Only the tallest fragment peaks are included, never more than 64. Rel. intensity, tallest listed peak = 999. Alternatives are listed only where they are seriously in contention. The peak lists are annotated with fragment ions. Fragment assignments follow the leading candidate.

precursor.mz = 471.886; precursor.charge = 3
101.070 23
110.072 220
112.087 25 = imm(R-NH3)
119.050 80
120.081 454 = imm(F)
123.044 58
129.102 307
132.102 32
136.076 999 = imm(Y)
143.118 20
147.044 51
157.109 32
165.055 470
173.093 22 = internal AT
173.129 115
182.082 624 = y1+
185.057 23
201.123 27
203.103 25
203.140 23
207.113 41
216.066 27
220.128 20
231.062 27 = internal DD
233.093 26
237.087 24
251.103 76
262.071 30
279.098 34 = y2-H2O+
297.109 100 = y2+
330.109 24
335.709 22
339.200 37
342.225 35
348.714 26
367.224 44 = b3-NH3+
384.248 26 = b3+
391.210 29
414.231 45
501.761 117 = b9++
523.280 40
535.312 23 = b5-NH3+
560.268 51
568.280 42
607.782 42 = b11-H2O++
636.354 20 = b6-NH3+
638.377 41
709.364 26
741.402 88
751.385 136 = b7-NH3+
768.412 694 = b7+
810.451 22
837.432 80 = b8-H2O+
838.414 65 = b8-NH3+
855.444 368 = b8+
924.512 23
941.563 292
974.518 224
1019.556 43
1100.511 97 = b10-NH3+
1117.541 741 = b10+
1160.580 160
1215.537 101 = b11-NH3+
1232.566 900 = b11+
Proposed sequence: RARPATDSFDDY
ID confidence: secure
Other candidates: none
Theoretical neutral mass: 1412.6321 Da
Bond coverage: 6 of 11
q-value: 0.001
From protein: Eukaryotic translation initiation factor 4B (EIF4B, P23588)
Location: 200-211
Taxon: Homo sapiens
Observed mass: 1412.636 Da

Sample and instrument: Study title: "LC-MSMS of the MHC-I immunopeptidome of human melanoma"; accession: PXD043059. Taxon: Homo sapiens. Sample details: extract: MHC class I immunoprecipitated peptides. Was there a digestion step? No, the peptides were measured without protease treatment. Measured on orbitrap.